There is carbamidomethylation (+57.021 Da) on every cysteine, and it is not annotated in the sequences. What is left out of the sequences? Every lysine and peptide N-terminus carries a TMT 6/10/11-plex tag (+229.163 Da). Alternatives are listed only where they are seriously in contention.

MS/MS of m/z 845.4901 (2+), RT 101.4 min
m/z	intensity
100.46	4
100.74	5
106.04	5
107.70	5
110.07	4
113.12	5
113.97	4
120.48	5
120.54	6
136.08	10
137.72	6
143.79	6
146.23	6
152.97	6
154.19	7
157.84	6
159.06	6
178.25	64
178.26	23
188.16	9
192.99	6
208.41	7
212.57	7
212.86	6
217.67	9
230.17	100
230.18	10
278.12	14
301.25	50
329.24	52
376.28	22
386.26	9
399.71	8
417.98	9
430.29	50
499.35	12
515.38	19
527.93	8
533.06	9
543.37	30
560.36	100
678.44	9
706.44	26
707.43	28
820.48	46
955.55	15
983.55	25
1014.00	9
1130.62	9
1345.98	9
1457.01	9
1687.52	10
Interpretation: VTLYNYFPSK
Estimated confidence: 0.99
Modified residues: only the fixed ones
Calculated mass: 1688.9543 Da
Error: +6.7 ppm
Matched intensity: 65%
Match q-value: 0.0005
Source protein: Transcriptional regulator, TetR family (Dhaf_0907, B8FY83)
Residues: 51-60
Order taken from the database: P8-S9
Peak assignments:
376.28: y1+
560.36: y3+
707.43: y4+
329.24: b1+
430.29: b2+
543.37: b3+
706.44: b4+
820.48: b5+
983.55: b6+
1130.62: b7+
301.25: a1+
515.38: a3+
678.44: a4+
955.55: a6+
278.12: internal-YN
136.08: Imm-Y
230.17: intact tag

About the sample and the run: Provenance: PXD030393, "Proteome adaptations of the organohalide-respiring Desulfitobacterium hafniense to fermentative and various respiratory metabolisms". This one is from Desulfitobacterium hafniense DCB-2. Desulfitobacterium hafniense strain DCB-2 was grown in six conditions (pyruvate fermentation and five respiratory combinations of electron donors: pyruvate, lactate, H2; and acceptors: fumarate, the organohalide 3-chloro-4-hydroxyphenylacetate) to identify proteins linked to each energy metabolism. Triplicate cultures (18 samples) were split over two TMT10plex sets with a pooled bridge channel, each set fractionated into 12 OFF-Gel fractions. The sample: strain: DCB-2; material: cells; extract: OFF-Gel peptide fraction; fraction: 12. The protease here was trypsin. For these measurements the instrument was Orbitrap Fusion Lumos and fragmentation was done by HCD.